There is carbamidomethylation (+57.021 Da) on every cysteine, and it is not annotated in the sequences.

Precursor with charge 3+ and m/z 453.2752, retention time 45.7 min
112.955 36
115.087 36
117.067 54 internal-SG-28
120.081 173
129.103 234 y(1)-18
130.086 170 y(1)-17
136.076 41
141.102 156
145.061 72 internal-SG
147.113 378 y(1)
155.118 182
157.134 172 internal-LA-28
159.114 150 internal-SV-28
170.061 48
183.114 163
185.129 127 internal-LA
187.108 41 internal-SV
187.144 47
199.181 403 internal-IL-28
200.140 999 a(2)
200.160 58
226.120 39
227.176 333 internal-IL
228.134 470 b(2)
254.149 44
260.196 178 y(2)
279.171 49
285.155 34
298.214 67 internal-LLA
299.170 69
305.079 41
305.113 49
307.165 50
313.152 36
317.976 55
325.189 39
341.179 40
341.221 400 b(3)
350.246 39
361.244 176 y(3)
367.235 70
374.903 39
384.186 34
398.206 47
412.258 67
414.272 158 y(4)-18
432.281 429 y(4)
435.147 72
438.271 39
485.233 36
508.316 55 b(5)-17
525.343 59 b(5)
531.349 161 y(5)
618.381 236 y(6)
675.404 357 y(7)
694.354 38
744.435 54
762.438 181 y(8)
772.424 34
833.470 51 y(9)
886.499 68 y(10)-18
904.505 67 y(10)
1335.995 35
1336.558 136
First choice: NILLAASGSVATIK
Est. probability: 99%
Alternatives: none
PTMs: none; Calculated mass: 1356.7977 Da; Explained intensity: 74%; Bonds covered: 12 of 13; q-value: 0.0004; Taxon: Sordaria macrospora; Measured neutral mass: 1356.804 Da; Residues whose order the peaks leave open: N1-I2

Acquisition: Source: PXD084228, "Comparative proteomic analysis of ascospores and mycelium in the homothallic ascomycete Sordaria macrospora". The sample is from Sordaria macrospora. Protein digestion was performed with trypsin. Fragmentation was carried out by HCD, with Q Exactive HF as the instrument.